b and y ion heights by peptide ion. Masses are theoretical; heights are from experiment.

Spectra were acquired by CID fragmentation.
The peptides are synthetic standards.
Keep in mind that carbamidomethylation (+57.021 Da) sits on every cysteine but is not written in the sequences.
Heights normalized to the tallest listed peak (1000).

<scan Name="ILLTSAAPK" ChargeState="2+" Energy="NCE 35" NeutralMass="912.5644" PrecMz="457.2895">
<mz>800.488 767.466 687.404 670.413 599.376 574.320 528.339 473.272 441.307 400.747 386.240 344.205 340.259 315.203 244.166 237.140 227.175 147.113</mz>
<intensity>87 5 1000 58 49 396 9 215 119 46 29 42 104 16 44 2 379 5</intensity>
<assignment>"y8+" "b8+" "y7+" "b7+" "b6+" "y6+" "b5+" "y5+" "b4+" "y8++" "y4+" "y7++" "b3+" "y3+" "y2+" "y5++" "b2+" "y1+"</assignment>
</scan>

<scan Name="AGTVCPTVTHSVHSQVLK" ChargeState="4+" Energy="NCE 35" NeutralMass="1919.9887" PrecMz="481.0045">
<mz>897.515 846.448 810.483 796.914 786.381 717.843 716.899 711.415 687.313 674.327 668.373 617.849 605.798 598.317 592.302 586.265 574.356 568.315 564.635 556.264 531.612 521.584 517.791 487.324 478.268 449.887 449.261 445.917 412.235 405.745 379.212 359.265 356.211 345.530 329.182 299.843 287.682 260.197 244.166 230.114 147.113</mz>
<intensity>5 1 1 27 4 40 136 8 4 2 19 213 28 177 60 35 51 206 204 7 1000 3 86 6 10 20 180 17 32 5 35 11 22 38 8 5 11 37 6 15 8</intensity>
<assignment>"y8+" "y15++" "y7+" "y14++" "b8+" "b14++" "y13++" "y6+" "b7+" "b13++" "y12++" "y11++" "b12++" "y16+++" "b17+++" "b6+" "y5+" "y10++" "y15+++" "b11++" "y14+++" "b15+++" "y9++" "y4+" "y13+++" "b13+++" "y8++" "y12+++" "y11+++" "y7++" "y10+++" "y3+" "y6++" "y9+++" "b4+" "y8+++" "y5++" "y2+" "y4++" "b3+" "y1+"</assignment>
</scan>

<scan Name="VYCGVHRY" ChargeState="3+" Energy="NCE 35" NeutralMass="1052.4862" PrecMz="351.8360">
<mz>791.362 716.318 631.331 579.260 574.310 480.191 477.716 475.241 436.713 423.170 396.185 358.663 338.182 316.169 287.658 263.139 238.124 182.081</mz>
<intensity>1 1 22 1 4 8 1000 30 1 5 782 1 9 24 1 72 9 2</intensity>
<assignment>"y6+" "b6+" "y5+" "b5+" "y4+" "b4+" "y7++" "y3+" "b7++" "b3+" "y6++" "b6++" "y2+" "y5++" "y4++" "b2+" "y3++" "y1+"</assignment>
</scan>

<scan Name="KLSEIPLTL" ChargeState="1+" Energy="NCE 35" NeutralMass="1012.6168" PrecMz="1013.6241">
<mz>885.529 882.529 781.482 772.445 685.413 668.398 571.345 556.370 458.261 443.286 346.234 329.218</mz>
<intensity>28 595 291 8 3 51 1000 56 34 224 1 11</intensity>
<assignment>"y8+" "b8+" "b7+" "y7+" "y6+" "b6+" "b5+" "y5+" "b4+" "y4+" "y3+" "b3+"</assignment>
</scan>

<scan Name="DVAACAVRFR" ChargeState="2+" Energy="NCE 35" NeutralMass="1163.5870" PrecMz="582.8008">
<mz>990.483 950.499 879.462 843.414 808.425 687.313 648.394 588.245 577.357 525.287 517.208 495.745 478.288 475.753 440.235 422.211 404.716 357.177 324.701 322.187 286.140 215.103 175.119</mz>
<intensity>47 8 13 43 28 10 23 14 4 1000 28 8 15 95 28 4 18 20 9 35 48 45 19</intensity>
<assignment>"b9+" "y8+" "y7+" "b8+" "y6+" "b7+" "y5+" "b6+" "y4+" "y9++" "b5+" "b9++" "y3+" "y8++" "y7++" "b8++" "y6++" "b4+" "y5++" "y2+" "b3+" "b2+" "y1+"</assignment>
</scan>

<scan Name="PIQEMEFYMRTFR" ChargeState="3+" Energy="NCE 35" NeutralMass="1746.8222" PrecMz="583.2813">
<mz>1169.501 1149.551 1038.460 1020.508 875.397 873.440 825.892 769.350 728.328 713.828 710.377 705.321 640.799 599.286 579.336 575.279 510.758 468.245 437.224 423.235 355.692 339.203 322.187 290.172 212.121 211.144 175.119</mz>
<intensity>1 1 3 4 4 4 175 1000 14 5 7 236 103 9 1 111 51 22 15 7 5 29 5 2 7 44 8</intensity>
<assignment>"b9+" "y8+" "b8+" "y7+" "b7+" "y6+" "y12++" "y11++" "b6+" "b11++" "y5+" "y10++" "y9++" "b5+" "y4+" "y8++" "y7++" "b4+" "y6++" "y3+" "y5++" "b3+" "y2+" "y4++" "y3++" "b2+" "y1+"</assignment>
</scan>

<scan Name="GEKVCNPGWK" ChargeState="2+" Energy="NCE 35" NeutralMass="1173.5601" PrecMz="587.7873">
<mz>1028.462 988.503 860.408 842.383 785.361 761.340 688.308 601.309 574.265 559.277 514.735 494.755 487.266 430.708 421.695 414.235 393.184 390.214 381.174 344.658 333.192 315.166 301.158 187.071</mz>
<intensity>135 70 768 89 15 1000 118 133 110 42 36 851 316 2 7 435 2 27 2 1 53 75 3 17</intensity>
<assignment>"b9+" "y8+" "y7+" "b8+" "b7+" "y6+" "b6+" "y5+" "b5+" "y9++" "b9++" "y8++" "y4+" "y7++" "b8++" "b4+" "b7++" "y3+" "y6++" "b6++" "y2+" "b3+" "y5++" "b2+"</assignment>
</scan>

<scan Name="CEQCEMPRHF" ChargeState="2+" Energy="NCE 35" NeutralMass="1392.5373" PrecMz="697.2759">
<mz>1233.514 1228.466 1104.471 1091.407 976.413 935.306 838.253 816.382 707.212 687.340 617.261 614.736 578.170 556.299 552.739 546.207 459.246 418.139 303.145 290.081</mz>
<intensity>5 11 99 127 194 12 181 133 67 293 42 334 57 1000 84 19 60 135 72 95</intensity>
<assignment>"y9+" "b9+" "y8+" "b8+" "y7+" "b7+" "b6+" "y6+" "b5+" "y5+" "y9++" "b9++" "b4+" "y4+" "y8++" "b8++" "y3+" "b3+" "y2+" "b2+"</assignment>
</scan>

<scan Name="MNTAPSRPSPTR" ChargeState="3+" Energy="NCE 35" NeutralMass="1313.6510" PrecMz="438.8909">
<mz>968.527 897.490 758.361 713.405 602.260 592.313 557.304 535.291 520.253 515.228 484.767 460.251 449.249 418.175 379.684 373.219 357.206 347.138 279.156 276.167 246.091 187.113 175.119 138.587</mz>
<intensity>1 1 1 1 8 597 30 659 324 3 523 4 1000 110 6 26 23 62 4 2 213 5 4 1</intensity>
<assignment>"y9+" "y8+" "b7+" "y6+" "b6+" "y11++" "y5+" "y10++" "b10++" "b5+" "y9++" "y4+" "y8++" "b4+" "b7++" "y3+" "y6++" "b3+" "y5++" "y2+" "b2+" "y3++" "y1+" "y2++"</assignment>
</scan>

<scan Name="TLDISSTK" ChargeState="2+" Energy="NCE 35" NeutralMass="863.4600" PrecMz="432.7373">
<mz>763.420 718.362 650.336 617.314 535.309 530.282 443.250 422.225 382.213 335.193 330.166 325.671 268.158 248.160 215.139 147.113</mz>
<intensity>21 3 1000 1 87 8 18 69 11 16 79 1 1 4 305 3</intensity>
<assignment>"y7+" "b7+" "y6+" "b6+" "y5+" "b5+" "b4+" "y4+" "y7++" "y3+" "b3+" "y6++" "y5++" "y2+" "b2+" "y1+"</assignment>
</scan>

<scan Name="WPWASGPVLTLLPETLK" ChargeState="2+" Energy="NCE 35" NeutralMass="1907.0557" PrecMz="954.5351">
<mz>1761.957 1721.984 1648.873 1624.931 1547.826 1438.852 1418.783 1367.814 1321.730 1280.782 1223.761 1208.646 1126.708 1095.562 1027.640 994.515 914.556 881.430 861.495 813.508 812.969 719.929 700.424 685.309 684.411 628.288 612.384 587.340 541.256 514.324 470.219 361.245 284.139</mz>
<intensity>53 33 68 134 38 251 21 783 470 617 524 107 70 107 195 80 410 114 324 305 305 96 259 194 19 167 19 1000 125 25 182 62 82</intensity>
<assignment>"b16+" "y16+" "b15+" "y15+" "b14+" "y14+" "b13+" "y13+" "b12+" "y12+" "y11+" "b11+" "y10+" "b10+" "y9+" "b9+" "y8+" "b8+" "y16++" "y7+" "y15++" "y14++" "y6+" "b6+" "y13++" "b5+" "y11++" "y5+" "b4+" "y9++" "b3+" "y3+" "b2+"</assignment>
</scan>